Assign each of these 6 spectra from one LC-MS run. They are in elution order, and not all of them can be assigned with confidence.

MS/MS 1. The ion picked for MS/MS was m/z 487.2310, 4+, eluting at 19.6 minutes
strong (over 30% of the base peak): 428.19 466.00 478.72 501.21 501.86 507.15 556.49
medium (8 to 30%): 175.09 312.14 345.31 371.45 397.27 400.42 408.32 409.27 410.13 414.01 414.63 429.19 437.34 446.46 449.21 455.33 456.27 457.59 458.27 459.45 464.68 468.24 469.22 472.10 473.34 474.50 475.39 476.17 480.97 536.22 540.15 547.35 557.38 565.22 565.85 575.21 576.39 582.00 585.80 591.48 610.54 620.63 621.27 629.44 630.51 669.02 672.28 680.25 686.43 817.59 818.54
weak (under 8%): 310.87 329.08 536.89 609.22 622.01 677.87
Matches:
#1 C(pyrocam)GKVFNQQAHLAC(cam)HHR	moderate
Labelled peaks: 175.09 -> y1; 312.14 -> y2; 329.08 -> b3; 345.31 -> b6^2; 409.27 -> b7^2; 410.13 -> b4-H2O; 428.19 -> b4; 429.19 -> b4 M+1; 449.21 -> y3; 466.00 -> y7^2; 473.34 -> b8^2; 501.21 -> y8^2; 507.15 -> y12^3; 565.22 -> y9^2; 575.21 -> b5; 609.22 -> y4; 629.44 -> y10^2; 672.28 -> b6-NH3; 680.25 -> y5; 686.43 -> y11^2

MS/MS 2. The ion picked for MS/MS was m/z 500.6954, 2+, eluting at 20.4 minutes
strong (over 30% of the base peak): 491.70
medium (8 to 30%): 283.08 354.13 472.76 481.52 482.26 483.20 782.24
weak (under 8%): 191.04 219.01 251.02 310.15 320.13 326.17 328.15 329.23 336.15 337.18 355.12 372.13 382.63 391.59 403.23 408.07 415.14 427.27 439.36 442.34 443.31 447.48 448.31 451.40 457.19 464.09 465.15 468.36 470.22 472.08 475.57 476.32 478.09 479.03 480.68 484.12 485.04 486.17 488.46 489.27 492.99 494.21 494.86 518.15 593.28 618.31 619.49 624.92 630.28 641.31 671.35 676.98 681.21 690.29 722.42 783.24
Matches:
#1 AFTYDHSC(cam)	very high
Labelled peaks: 191.04 -> a2; 219.01 -> b2; 320.13 -> b3; 403.23 -> y3; 491.70 -> precursor-H2O^2; 681.21 -> y5; 782.24 -> y6; 783.24 -> y6 M+1

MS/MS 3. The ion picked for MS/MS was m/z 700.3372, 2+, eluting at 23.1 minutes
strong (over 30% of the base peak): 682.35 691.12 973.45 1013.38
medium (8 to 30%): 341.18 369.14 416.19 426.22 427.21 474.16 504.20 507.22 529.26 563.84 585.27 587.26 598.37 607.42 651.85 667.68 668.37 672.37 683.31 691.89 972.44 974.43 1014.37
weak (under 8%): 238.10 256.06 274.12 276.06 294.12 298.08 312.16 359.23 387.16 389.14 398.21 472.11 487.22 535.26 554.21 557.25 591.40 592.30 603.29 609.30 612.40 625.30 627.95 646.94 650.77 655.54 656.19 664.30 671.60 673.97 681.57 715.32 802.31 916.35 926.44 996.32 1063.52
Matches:
#1 VSSLPNSQIHC(cam)SA	very high
Labelled peaks: 256.06 -> b3-H2O; 274.12 -> b3; 359.23 -> a4; 369.14 -> b4-H2O; 387.16 -> b4; 474.16 -> y4; 507.22 -> y9^2; 563.84 -> y10^2; 587.26 -> y5; 598.37 -> b6; 607.42 -> y11^2; 650.77 -> y12^2; 668.37 -> b7-NH3; 691.12 -> precursor-H2O^2; 715.32 -> y6; 802.31 -> y7; 916.35 -> y8; 926.44 -> b9; 996.32 -> y9-NH3; 1013.38 -> y9; 1014.37 -> y9 M+1; 1063.52 -> b10

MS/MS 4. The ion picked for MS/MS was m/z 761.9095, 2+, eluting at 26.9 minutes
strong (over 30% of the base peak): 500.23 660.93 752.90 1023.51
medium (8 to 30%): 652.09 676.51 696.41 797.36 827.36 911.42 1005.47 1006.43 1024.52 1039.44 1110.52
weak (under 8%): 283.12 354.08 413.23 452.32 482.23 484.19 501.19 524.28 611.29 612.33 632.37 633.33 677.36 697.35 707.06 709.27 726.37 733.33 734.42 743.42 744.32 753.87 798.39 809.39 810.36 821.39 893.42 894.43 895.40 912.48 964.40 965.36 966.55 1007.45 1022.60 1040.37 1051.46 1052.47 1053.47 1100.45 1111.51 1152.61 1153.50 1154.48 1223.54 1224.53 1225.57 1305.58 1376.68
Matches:
#1 MAPIAQNTPVPGQAK	very high
Labelled peaks: 413.23 -> b4; 482.23 -> y5-H2O; 484.19 -> b5; 500.23 -> y5; 501.19 -> y5 M+1; 652.09 -> y13-H2O^2; 660.93 -> y13^2; 696.41 -> y7; 697.35 -> y7 M+1; 709.27 -> b7-NH3; 726.37 -> b7; 752.90 -> precursor-H2O^2; 797.36 -> y8; 798.39 -> y8 M+1; 809.39 -> b8-H2O; 810.36 -> b8-NH3; 827.36 -> b8; 893.42 -> y9-H2O; 894.43 -> y9-NH3; 895.40 -> y9-NH3 M+1; 911.42 -> y9; 912.48 -> y9 M+1; 1005.47 -> b10-H2O; 1006.43 -> b10-NH3; 1007.45 -> b10-NH3 M+1; 1023.51 -> b10; 1024.52 -> b10 M+1; 1039.44 -> y10; 1040.37 -> y10 M+1; 1110.52 -> y11; 1111.51 -> y11 M+1; 1305.58 -> b13; 1376.68 -> b14

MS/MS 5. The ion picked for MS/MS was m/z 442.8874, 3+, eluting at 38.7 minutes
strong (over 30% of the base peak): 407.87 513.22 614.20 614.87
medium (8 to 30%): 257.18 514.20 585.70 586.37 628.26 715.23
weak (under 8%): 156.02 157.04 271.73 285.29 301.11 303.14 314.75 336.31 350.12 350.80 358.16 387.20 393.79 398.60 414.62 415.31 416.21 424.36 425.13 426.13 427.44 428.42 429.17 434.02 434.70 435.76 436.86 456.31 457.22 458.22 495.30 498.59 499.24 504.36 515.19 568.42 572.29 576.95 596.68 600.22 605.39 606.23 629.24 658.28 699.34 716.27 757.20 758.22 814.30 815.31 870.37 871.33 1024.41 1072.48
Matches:
#1 VGYHLEDPLFH	very high
Labelled peaks: 156.02 -> y1; 257.18 -> y4^2; 303.14 -> y2; 314.75 -> y5^2; 350.12 -> b6^2; 407.87 -> b7^2; 416.21 -> y3; 429.17 -> a4; 435.76 -> y7^2; 456.31 -> b8^2; 457.22 -> b4; 513.22 -> y4; 514.20 -> y4 M+1; 585.70 -> y9^2; 586.37 -> b10^2; 614.20 -> y10^2; 628.26 -> y5; 629.24 -> y5 M+1; 699.34 -> b6; 757.20 -> y6; 758.22 -> y6 M+1; 814.30 -> b7; 815.31 -> b7 M+1; 870.37 -> y7; 871.33 -> y7 M+1; 1024.41 -> b9

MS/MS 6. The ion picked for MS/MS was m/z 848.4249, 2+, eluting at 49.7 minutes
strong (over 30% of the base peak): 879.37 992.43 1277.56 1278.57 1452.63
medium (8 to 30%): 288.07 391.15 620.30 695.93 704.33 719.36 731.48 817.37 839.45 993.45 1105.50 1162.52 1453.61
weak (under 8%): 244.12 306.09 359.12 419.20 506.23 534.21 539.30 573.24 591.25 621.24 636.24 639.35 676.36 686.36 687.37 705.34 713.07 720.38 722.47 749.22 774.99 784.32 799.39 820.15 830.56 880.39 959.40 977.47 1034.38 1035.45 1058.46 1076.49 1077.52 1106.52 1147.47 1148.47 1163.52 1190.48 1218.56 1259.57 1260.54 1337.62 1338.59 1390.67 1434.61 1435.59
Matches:
#1 FSAIN(deam)GLLC(cam)VNFDPK	very high
Labelled peaks: 244.12 -> y2; 288.07 -> b3-H2O; 306.09 -> b3; 359.12 -> y3; 391.15 -> a4; 419.20 -> b4; 534.21 -> b5; 573.24 -> b6-H2O; 591.25 -> b6; 620.30 -> y5; 621.24 -> y5 M+1; 639.35 -> y11^2; 676.36 -> a7; 686.36 -> b7-H2O; 695.93 -> y12^2; 704.33 -> b7; 705.34 -> b7 M+1; 719.36 -> y6; 720.38 -> y6 M+1; 731.48 -> y13^2; 774.99 -> y14^2; 799.39 -> b8-H2O; 817.37 -> b8; 839.45 -> precursor-H2O^2; 879.37 -> y7; 880.39 -> y7 M+1; 959.40 -> b9-H2O; 977.47 -> b9; 992.43 -> y8; 993.45 -> y8 M+1; 1058.46 -> b10-H2O; 1076.49 -> b10; 1077.52 -> b10 M+1; 1105.50 -> y9; 1106.52 -> y9 M+1; 1162.52 -> y10; 1163.52 -> y10 M+1; 1190.48 -> b11; 1259.57 -> y11-H2O; 1277.56 -> y11; 1278.57 -> y11 M+1; 1337.62 -> b12; 1338.59 -> b12 M+1; 1390.67 -> y12; 1434.61 -> b13-H2O; 1452.63 -> b13; 1453.61 -> b13 M+1

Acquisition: Sample details: run type: standard; material: synthetic tryptic peptide pool. Which instrument and fragmentation? Orbitrap Fusion ETD and CID. MS2 resolution: low (0.5 m/z tolerance). Material: synthetic peptides.